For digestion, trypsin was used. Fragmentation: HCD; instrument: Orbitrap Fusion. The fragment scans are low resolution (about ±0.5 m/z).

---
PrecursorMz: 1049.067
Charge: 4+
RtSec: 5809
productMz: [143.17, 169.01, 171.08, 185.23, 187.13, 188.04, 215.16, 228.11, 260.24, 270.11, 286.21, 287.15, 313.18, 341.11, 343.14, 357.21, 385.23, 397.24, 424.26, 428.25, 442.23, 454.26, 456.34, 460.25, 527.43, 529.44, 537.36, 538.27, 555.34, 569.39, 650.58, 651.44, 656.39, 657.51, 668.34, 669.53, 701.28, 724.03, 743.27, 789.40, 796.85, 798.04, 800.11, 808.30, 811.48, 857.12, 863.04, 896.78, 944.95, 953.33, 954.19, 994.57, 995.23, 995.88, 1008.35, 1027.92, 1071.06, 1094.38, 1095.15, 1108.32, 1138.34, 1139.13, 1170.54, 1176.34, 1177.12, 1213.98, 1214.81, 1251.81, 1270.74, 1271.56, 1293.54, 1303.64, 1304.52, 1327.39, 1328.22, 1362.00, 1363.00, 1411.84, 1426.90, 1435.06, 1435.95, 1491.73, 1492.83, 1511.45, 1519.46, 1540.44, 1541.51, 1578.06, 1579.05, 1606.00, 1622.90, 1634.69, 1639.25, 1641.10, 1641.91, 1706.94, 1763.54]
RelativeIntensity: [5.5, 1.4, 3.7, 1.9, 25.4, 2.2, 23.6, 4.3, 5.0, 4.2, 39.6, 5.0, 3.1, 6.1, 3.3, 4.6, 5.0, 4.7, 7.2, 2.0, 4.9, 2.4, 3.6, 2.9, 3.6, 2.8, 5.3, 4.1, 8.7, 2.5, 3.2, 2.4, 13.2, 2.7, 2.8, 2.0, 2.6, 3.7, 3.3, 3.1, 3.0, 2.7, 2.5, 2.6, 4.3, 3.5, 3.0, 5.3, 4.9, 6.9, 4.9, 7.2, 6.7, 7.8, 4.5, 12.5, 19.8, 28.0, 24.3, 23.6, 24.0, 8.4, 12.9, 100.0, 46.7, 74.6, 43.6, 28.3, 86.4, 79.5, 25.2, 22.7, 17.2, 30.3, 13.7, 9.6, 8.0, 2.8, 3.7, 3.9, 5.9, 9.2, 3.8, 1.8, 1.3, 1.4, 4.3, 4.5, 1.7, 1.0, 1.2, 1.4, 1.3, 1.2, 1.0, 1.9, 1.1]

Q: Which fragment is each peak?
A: 260.24 (y2 +IK); 460.25 (y4 +AE); 656.39 (y6 +PV); 811.48 (y15^2+); 1293.54 (y25^2+); 1362.00 (y26^2+ +H); 1491.73 (y28^2+ +MQ); 1027.92 (y29^3+ +V); 1071.06 (y30^3+ +E); 1138.34 (y32^3+ +MA); 1176.34 (y33^3+ +N); 1213.98 (y34^3+ +I); 1251.81 (y35^3+ +L); 1270.74 (y36^3+ +G); 1303.64 (y37^3+ +V); 1327.39 (y38^3+ +A); 215.16 (b2 +TL); 286.21 (b3 +A); 385.23 (b4 +V); 555.34 (b6 +GL); 668.34 (b7 +I); 424.26 (b5-H2O); 537.36 (b6-H2O); 650.58 (b7-H2O); 187.13 (a2); 1094.38 (y31^3+ or y21^2+); 657.51 (y6 isotope)

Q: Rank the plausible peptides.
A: TLAVGLINMAEVMQHPNEGALVLGLHSNVKDVSVPVAEIK, probability 0.99

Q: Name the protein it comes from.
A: Phosphofurin acidic cluster sorting protein 1 (Pacs1, Q8K212), residues 208 to 247.

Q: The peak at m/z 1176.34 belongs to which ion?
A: That peak, m/z 1176.34, is y33^3+: the last 33 residues (NMAEVMQHPNEGALVLGLHSNVKDVSVPVAEIK), charge 3+.

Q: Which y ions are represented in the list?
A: y2, y4, y6, y15, y25, y26, y28, y29, y30, y32, y33, y34, y35, y36, y37 and y38.

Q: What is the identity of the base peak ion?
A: m/z 1176.34 is identified as y33^3+, representing the last 33 residues (NMAEVMQHPNEGALVLGLHSNVKDVSVPVAEIK), charge 3+.